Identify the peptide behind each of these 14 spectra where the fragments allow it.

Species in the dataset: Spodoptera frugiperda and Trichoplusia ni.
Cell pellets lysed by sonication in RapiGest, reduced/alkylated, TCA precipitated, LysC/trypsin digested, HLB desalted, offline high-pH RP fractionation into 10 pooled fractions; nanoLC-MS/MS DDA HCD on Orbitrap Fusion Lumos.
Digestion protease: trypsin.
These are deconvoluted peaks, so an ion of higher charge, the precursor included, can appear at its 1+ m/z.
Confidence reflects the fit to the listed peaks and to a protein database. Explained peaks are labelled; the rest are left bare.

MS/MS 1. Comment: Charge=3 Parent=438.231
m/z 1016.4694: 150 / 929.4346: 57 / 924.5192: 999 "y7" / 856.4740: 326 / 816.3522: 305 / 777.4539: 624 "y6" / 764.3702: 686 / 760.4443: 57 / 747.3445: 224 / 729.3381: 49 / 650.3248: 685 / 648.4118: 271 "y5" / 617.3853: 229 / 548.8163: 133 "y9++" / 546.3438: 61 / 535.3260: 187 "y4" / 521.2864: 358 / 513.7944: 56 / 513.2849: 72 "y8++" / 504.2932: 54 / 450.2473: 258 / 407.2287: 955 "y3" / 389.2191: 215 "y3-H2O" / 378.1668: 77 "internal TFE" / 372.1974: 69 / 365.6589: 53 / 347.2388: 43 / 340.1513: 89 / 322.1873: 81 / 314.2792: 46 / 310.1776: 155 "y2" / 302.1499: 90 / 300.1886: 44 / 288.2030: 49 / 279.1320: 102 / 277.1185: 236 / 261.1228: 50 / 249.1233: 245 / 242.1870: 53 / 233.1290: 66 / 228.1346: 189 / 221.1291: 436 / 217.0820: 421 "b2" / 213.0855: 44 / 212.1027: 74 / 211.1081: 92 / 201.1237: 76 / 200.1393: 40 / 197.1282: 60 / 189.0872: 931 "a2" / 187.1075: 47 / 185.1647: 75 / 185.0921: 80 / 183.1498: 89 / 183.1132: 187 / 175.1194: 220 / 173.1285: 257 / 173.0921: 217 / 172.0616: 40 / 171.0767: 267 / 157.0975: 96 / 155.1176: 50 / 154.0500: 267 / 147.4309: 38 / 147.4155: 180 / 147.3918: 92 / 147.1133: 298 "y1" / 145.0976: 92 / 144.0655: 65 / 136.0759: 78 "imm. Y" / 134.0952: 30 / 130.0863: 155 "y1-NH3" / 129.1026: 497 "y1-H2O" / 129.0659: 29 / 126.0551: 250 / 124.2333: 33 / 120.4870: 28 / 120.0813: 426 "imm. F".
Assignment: SEATFEIKPYK
Posterior probability: 0.99
Explained intensity: 43%

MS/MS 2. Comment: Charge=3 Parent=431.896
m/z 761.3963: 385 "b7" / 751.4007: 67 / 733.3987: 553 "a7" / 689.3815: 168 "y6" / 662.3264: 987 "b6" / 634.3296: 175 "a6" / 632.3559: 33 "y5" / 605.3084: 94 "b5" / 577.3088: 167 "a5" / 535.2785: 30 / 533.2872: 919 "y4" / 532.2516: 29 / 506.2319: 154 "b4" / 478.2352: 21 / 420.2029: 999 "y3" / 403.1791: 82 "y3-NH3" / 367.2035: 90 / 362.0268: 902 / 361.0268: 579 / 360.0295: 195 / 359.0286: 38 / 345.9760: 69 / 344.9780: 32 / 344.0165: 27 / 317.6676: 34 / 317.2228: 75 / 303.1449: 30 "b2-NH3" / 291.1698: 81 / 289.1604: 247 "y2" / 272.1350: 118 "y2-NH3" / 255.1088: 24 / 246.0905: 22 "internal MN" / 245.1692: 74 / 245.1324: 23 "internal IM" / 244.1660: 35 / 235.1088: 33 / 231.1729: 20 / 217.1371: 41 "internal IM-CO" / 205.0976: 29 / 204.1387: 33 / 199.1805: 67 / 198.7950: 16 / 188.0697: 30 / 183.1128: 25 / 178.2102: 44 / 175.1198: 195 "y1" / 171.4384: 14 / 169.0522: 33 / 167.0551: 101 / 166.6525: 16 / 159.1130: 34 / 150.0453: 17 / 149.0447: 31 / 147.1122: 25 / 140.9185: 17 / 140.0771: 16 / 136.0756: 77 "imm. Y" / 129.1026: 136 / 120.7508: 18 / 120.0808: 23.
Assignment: YREGVGVIMNR
Posterior probability: 0.99
Explained intensity: 63%

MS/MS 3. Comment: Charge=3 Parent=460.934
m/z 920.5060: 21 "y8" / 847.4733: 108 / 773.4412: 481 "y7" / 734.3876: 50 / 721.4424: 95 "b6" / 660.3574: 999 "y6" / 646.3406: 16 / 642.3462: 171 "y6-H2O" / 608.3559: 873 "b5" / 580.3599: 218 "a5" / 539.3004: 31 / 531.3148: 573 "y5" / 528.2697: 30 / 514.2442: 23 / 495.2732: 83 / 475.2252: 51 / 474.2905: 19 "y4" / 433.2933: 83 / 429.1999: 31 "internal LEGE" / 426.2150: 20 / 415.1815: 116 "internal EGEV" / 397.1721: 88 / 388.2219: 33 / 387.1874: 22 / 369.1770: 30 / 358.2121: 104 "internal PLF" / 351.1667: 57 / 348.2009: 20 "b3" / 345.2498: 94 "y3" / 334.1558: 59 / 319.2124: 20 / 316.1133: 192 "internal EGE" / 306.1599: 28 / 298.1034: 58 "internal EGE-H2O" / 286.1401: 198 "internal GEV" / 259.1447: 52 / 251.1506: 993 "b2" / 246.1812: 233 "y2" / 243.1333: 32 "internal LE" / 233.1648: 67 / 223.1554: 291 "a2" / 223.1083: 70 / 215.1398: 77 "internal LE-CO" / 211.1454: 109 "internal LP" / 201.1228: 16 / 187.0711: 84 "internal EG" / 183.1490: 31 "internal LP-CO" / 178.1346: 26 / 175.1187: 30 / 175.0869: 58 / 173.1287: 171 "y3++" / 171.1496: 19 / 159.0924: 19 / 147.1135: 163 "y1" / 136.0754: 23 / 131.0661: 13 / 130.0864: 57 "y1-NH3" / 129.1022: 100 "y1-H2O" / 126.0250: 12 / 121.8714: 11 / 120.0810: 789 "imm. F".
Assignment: HLPLFLEGEVVK
Posterior probability: 0.99
Explained intensity: 86%

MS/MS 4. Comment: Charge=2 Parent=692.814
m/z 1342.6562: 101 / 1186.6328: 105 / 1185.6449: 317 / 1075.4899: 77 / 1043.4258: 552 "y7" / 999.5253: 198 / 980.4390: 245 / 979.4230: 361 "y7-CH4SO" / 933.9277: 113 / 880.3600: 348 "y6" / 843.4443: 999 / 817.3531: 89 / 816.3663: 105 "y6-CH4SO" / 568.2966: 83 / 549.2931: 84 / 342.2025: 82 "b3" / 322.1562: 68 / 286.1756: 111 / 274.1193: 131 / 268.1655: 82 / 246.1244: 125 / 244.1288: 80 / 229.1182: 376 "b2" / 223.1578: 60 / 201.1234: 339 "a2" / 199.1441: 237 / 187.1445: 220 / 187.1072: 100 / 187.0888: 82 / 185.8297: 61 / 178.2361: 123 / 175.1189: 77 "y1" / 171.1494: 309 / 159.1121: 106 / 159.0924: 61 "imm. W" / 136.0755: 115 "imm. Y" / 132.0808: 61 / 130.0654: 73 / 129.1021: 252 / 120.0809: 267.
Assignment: DLIYWM(ox)EQDR
Posterior probability: 0.90
Explained intensity: 33%

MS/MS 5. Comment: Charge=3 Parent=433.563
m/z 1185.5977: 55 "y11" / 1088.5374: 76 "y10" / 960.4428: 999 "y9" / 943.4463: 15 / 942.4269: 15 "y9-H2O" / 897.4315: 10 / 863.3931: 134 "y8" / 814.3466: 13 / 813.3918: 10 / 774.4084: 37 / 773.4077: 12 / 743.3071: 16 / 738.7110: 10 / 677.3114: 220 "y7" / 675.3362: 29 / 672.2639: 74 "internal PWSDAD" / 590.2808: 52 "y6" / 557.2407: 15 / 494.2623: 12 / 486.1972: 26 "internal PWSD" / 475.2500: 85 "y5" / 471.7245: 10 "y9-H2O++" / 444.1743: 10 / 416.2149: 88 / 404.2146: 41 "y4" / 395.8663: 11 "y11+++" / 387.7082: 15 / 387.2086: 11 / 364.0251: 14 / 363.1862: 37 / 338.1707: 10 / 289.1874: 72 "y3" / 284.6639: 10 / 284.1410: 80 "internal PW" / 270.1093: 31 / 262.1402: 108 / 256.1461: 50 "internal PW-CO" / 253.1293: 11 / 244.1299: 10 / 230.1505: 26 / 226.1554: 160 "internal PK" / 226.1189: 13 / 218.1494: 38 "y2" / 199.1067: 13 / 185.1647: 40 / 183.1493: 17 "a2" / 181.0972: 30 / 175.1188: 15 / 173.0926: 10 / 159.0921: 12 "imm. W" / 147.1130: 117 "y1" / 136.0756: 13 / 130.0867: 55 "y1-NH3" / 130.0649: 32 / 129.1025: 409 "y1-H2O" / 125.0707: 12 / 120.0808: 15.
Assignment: LPKPWSDADAAK
Posterior probability: 0.99
Explained intensity: 79%

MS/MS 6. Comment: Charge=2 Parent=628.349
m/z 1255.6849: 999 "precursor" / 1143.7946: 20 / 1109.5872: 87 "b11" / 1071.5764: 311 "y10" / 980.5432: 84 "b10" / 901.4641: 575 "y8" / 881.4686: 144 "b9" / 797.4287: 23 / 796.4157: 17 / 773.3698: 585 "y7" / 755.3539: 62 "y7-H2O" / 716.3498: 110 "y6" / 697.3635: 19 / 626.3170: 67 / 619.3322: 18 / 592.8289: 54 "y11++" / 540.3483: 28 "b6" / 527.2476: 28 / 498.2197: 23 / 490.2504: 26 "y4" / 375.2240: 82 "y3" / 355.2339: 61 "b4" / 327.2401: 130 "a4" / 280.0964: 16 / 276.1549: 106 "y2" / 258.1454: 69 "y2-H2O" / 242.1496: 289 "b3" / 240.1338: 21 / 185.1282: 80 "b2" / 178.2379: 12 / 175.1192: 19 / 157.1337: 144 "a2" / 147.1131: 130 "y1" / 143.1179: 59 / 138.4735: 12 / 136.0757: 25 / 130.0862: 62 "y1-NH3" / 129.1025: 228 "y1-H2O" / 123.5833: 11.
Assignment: ALGIKGPEDVEK
Posterior probability: 0.99
Explained intensity: 92%

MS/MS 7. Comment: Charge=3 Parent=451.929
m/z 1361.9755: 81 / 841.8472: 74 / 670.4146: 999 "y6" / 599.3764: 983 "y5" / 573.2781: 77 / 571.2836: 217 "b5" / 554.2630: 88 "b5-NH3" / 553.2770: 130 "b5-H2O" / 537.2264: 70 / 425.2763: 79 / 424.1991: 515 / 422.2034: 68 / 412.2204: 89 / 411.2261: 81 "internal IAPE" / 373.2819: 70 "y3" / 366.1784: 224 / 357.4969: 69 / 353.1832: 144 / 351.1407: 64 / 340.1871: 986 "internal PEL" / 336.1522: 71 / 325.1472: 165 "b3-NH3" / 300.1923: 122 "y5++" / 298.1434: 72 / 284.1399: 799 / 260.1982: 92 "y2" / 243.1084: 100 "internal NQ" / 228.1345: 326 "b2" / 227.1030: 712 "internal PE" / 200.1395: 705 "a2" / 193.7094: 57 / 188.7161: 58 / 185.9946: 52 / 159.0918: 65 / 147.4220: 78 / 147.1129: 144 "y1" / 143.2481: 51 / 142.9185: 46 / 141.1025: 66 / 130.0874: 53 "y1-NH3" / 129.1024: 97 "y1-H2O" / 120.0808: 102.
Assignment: NINQTIAPELLK
Posterior probability: 0.99
Explained intensity: 66%

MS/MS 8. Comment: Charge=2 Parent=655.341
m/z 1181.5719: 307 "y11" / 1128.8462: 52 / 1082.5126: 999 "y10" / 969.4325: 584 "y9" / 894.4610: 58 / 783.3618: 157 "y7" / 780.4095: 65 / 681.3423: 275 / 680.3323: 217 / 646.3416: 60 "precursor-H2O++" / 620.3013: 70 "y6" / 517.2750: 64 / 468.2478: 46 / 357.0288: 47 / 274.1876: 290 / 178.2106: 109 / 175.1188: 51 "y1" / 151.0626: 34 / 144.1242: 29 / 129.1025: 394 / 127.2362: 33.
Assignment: KVLGEYSEATGR
Posterior probability: 0.99
Explained intensity: 57%

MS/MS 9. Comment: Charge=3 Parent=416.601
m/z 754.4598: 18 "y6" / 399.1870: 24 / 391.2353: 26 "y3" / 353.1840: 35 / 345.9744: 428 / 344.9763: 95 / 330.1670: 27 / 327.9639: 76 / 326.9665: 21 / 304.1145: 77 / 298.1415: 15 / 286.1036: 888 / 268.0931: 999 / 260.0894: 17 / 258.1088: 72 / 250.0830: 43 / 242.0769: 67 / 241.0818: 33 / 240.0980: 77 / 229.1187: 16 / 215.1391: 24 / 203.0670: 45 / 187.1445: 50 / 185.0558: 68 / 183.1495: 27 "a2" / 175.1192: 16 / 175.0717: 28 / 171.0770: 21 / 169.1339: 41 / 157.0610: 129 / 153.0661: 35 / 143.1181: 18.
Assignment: LPLGILIHPFK
Posterior probability: 0.60

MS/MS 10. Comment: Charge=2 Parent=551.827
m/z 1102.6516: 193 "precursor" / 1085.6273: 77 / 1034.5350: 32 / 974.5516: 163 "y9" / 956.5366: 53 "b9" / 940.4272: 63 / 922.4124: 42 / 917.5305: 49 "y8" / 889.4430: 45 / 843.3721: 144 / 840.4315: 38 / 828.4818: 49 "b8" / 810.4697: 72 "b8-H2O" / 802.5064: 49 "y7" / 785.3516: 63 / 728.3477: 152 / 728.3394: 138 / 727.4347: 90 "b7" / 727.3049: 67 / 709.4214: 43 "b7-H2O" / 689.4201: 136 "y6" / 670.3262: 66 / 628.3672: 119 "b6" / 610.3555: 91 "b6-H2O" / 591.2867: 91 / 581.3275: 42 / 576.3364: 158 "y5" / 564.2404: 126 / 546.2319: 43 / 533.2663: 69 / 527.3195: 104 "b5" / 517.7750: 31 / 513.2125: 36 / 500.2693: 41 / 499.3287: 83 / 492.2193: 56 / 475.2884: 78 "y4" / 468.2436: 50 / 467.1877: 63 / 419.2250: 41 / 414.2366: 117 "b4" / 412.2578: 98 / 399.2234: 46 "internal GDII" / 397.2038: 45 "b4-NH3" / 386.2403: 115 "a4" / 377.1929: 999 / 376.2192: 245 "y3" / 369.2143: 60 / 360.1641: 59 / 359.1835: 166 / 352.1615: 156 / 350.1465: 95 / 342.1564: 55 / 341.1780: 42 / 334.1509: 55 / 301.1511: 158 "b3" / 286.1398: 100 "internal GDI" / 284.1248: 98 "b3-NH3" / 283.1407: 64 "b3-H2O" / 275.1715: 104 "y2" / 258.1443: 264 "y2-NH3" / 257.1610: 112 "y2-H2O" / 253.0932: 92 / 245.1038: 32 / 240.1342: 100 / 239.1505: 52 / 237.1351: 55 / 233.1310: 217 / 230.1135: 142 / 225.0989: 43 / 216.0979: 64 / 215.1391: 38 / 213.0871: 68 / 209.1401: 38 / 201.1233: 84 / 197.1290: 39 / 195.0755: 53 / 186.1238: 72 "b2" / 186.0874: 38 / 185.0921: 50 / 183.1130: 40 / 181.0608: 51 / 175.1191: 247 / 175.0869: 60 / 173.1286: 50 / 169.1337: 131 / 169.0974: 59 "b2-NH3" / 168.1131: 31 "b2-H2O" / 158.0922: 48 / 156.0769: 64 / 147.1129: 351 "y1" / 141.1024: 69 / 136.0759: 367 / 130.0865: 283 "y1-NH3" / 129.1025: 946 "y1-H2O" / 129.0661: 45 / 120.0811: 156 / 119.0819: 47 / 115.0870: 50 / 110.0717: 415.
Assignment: KGDIITVTQK
Posterior probability: 0.99
Explained intensity: 42%

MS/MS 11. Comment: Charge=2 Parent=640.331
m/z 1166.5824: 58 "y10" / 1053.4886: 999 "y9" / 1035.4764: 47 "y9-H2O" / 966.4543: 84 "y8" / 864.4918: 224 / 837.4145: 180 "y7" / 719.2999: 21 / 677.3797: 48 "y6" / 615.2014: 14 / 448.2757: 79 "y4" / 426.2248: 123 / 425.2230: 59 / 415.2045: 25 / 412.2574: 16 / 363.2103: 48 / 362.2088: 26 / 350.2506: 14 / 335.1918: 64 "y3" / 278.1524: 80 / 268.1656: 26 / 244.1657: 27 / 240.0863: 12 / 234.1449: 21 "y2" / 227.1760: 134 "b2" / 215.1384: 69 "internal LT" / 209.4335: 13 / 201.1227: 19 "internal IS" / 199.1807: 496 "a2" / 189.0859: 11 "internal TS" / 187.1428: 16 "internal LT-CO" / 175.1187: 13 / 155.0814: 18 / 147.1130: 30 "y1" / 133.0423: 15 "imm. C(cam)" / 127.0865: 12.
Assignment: IISEC(cam)TQLTSK
Posterior probability: 0.99
Explained intensity: 75%

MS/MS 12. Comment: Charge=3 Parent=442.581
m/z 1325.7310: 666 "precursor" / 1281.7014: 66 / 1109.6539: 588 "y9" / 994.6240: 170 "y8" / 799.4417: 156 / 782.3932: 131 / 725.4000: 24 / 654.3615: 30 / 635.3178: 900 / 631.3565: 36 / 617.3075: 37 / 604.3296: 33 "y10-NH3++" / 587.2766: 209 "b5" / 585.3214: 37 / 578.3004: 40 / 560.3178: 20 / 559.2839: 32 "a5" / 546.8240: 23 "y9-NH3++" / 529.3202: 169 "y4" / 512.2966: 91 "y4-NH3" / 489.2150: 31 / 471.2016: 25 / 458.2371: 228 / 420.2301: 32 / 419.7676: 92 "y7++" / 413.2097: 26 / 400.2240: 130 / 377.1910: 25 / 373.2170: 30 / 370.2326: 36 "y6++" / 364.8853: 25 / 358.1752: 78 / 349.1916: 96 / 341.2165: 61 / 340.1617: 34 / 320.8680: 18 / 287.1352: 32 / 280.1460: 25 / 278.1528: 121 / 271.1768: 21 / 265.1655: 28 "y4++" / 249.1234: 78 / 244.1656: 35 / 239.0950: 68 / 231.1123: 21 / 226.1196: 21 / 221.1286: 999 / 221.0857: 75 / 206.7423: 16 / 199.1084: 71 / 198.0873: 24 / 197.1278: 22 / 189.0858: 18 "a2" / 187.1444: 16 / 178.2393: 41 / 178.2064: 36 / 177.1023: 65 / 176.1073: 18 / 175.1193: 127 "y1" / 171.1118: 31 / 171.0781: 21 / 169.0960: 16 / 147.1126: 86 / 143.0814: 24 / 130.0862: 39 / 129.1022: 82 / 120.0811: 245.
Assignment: TDDRVPLPTRR
Posterior probability: 0.99
Explained intensity: 33%

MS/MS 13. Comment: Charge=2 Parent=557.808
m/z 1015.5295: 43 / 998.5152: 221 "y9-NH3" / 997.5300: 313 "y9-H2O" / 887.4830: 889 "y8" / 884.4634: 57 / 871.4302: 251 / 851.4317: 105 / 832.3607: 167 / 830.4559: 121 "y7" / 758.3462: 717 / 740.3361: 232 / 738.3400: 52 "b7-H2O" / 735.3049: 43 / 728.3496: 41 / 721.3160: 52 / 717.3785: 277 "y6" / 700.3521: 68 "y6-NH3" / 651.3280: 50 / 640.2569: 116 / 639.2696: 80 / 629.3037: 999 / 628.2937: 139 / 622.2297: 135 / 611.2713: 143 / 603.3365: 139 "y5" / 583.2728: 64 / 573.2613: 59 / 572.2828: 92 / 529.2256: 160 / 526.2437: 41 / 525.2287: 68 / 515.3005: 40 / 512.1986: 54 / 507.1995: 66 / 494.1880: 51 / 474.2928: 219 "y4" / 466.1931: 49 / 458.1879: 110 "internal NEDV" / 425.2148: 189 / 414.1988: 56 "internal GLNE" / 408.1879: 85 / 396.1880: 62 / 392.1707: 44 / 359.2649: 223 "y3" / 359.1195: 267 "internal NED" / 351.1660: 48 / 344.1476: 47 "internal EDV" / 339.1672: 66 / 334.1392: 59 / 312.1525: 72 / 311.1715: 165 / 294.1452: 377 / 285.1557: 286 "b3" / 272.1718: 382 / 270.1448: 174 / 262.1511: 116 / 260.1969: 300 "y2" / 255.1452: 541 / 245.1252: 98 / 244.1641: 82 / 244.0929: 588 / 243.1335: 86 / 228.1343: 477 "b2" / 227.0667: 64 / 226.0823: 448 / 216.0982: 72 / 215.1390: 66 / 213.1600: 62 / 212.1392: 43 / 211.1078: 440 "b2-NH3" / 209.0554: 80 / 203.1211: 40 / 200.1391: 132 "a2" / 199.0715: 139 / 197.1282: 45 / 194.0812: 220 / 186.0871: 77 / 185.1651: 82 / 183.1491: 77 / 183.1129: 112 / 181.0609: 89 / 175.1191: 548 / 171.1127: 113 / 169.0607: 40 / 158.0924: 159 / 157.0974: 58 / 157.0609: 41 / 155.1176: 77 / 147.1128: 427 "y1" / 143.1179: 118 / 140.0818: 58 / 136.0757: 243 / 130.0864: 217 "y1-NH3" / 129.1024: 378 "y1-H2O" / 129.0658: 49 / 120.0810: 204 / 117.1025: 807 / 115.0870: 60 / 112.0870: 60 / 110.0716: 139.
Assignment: VQGLNEDVLK
Posterior probability: 0.99
Explained intensity: 32%

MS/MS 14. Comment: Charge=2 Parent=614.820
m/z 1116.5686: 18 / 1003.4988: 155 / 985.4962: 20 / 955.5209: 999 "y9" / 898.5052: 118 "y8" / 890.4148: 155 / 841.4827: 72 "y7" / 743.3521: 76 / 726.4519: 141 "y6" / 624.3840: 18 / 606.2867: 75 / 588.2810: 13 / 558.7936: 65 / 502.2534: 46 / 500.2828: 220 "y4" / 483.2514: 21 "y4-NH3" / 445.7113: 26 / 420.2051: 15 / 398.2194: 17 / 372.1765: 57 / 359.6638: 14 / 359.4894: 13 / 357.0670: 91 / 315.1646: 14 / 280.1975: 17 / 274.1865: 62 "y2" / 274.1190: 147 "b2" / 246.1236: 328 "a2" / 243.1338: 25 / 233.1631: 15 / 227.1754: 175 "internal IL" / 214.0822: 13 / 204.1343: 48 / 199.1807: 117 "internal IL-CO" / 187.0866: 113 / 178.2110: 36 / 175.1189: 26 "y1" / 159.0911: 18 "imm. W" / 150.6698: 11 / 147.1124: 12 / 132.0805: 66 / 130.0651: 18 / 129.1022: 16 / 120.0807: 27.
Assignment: SWGGDILPEVR
Posterior probability: 0.99
Explained intensity: 65%